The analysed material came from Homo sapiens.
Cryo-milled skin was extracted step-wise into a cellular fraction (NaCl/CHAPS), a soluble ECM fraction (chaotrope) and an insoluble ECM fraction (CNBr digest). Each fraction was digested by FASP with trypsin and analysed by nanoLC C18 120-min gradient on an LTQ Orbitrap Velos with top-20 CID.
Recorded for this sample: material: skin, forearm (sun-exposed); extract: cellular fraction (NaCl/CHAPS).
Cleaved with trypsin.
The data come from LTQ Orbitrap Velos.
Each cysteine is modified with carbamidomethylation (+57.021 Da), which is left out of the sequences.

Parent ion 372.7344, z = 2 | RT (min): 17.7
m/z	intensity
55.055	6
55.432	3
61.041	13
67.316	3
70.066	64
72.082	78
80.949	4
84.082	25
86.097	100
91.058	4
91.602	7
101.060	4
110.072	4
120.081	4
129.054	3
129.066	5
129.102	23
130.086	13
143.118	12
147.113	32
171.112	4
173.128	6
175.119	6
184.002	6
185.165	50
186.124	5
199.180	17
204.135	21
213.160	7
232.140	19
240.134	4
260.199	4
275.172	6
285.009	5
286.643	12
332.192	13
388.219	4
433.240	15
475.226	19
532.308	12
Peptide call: VLVTGAGK [0.99]
Modified residues: none; Monoisotopic mass: 743.4541 Da; Mass error: +0.1 ppm; Cleavages seen: 6 of 7; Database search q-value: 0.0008; Species: Homo sapiens; Neutral mass: 743.454 Da
Assignments:
55.055	6	unknown
55.432	3	unknown
61.041	13	unknown
67.316	3	unknown
70.066	64	unknown
72.082	78	imm V
80.949	4	unknown
84.082	25	imm K-NH3
86.097	100	imm L/I
91.058	4	unknown
91.602	7	unknown
101.060	4	unknown
110.072	4	unknown
120.081	4	unknown
129.054	3	unknown
129.066	5	internal GA
129.102	23	y1-H2O
130.086	13	y1-NH3
143.118	12	unknown
147.113	32	y1
171.112	4	unknown
173.128	6	unknown
175.119	6	unknown
184.002	6	unknown
185.165	50	a2
186.124	5	y2-H2O
199.180	17	unknown
204.135	21	y2
213.160	7	b2
232.140	19	unknown
240.134	4	unknown
260.199	4	unknown
275.172	6	y3
285.009	5	unknown
286.643	12	unknown
332.192	13	y4
388.219	4	unknown
433.240	15	y5
475.226	19	unknown
532.308	12	y6